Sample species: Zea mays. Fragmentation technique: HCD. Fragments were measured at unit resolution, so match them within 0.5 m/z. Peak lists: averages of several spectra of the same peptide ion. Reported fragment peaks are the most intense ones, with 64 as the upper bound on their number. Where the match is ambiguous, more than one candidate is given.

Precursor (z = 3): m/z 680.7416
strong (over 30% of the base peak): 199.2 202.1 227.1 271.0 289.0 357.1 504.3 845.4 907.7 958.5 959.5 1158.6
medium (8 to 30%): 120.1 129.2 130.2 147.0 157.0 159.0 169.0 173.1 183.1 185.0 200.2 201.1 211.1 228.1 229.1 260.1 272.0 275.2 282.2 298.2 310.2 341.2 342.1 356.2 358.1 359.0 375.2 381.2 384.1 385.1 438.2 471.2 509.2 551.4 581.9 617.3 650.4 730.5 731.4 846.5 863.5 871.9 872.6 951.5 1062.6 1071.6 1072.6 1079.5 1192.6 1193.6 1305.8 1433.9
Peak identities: {"immonium F": 120.1, "y(1)": 147.0, "a(2)": 199.2, "b(2)": 227.1, "y(2)": 275.2, "b(3)": 298.2, "y(15)+++": 581.9, "y(5)": 650.4, "y(15)++": 871.9, "y(16)++": 907.7, "y(8)": 951.5, "y(9)": 1079.5, "y(10)": 1192.6, "y(10) isotope": 1193.6, "y(11)": 1305.8, "y(12)": 1433.9}
Candidate sequences:
1. IIAPLVQLLQTAEFDIKK (prob. 99%)
PTMs: none; Formula: C96H162N22O26; Theoretical neutral mass: 2039.2031 Da; Explained intensity: 26%; Cleavages seen: 10 of 17; Order not fixed by the main ion series: P4-V6, T11-E13, F14-I16